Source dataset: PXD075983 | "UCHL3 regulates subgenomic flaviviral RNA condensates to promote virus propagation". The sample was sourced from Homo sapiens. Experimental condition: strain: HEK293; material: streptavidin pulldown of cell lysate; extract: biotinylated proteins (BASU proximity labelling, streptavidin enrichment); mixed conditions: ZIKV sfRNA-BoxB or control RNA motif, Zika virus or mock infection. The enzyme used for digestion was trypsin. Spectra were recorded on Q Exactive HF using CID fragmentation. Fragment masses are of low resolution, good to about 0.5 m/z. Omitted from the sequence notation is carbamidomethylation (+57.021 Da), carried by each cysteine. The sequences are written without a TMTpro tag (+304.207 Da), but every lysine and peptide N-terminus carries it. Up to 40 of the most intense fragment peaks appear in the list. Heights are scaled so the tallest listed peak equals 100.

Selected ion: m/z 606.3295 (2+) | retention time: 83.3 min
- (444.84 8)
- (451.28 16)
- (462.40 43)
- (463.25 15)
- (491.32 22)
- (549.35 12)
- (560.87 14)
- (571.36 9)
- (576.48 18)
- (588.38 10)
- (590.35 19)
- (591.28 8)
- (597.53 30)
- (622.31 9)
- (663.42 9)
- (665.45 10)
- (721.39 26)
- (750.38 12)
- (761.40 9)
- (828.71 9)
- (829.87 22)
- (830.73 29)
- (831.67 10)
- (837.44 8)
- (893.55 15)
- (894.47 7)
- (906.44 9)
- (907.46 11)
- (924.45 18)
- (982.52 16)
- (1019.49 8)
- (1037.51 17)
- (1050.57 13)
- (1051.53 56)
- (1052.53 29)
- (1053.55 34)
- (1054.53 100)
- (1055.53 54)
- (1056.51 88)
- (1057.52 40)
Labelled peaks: y4+ 462.40 | b1+ 491.32 | b2+ 590.35 | b2+ iso1 591.28 | p-H2O++ 597.53 | y5+ 622.31 | y6+ 721.39 | b3+ 750.38 | b4+ 837.44 | b5-H2O+ 906.44 | b5+ 924.45 | b6-H2O+ 1019.49 | b6+ 1037.51
Top candidate: WVCSSLR
Estimated probability: 99%
Competing matches: none close
Intensity explained: 26%
Cleavages seen: 6 of 6
Protein match: Fatty acid synthase (FASN, P49327)
Residues: 1546-1552
Observed mass: 1210.644 Da